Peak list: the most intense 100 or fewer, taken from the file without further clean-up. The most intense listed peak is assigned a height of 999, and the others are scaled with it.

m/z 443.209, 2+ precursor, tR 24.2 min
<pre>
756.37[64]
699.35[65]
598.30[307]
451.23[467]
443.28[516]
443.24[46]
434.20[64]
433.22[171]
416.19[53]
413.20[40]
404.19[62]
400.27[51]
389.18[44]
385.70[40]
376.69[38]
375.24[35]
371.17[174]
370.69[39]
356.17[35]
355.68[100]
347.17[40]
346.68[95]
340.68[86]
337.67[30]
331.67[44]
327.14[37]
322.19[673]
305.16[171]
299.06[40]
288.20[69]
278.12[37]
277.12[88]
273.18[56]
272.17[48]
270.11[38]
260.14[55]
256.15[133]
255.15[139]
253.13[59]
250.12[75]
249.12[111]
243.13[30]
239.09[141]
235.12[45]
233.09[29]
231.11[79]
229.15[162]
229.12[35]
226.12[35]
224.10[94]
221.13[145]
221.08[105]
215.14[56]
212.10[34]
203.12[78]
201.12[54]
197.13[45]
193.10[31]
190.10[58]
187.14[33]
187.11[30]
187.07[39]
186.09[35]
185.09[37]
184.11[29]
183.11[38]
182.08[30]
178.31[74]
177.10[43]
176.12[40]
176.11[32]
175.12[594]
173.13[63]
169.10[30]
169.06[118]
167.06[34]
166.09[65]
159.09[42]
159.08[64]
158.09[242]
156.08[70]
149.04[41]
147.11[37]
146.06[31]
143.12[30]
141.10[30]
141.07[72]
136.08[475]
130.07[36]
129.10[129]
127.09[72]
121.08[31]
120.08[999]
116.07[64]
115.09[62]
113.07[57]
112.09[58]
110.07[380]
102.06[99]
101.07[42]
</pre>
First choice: EGTFEFR (0.99)
PTMs: none; Chemical formula: C40H56N10O13; Monoisotopic mass: 884.4028 Da; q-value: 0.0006; Measured neutral mass: 884.403 Da; Residues the ladder does not order: none
What each peak is: 102.06: a1, 112.09: imm R-NH3, 120.08: imm F, 121.08: imm F 13C, 158.09: y1-NH3, 159.08: a2, 169.06: b2-H2O, 175.12: y1, 176.12: y1 13C, 187.07: b2, 221.13: int(TF-CO), 231.11: int(TF-H2O), 249.12: int(TF), 270.11: b3-H2O, 277.12: int(FE), 305.16: y2-NH3, 322.19: y2, 433.22: y3-H2O, 434.20: precursor-H2O 2+, 451.23: y3, 598.30: y4, 699.35: y5, 756.37: y6

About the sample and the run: The sample material stems from Scylla paramamosain. Protein digestion was performed with trypsin. Spectra were acquired by HCD fragmentation; the instrument was Orbitrap Fusion Lumos.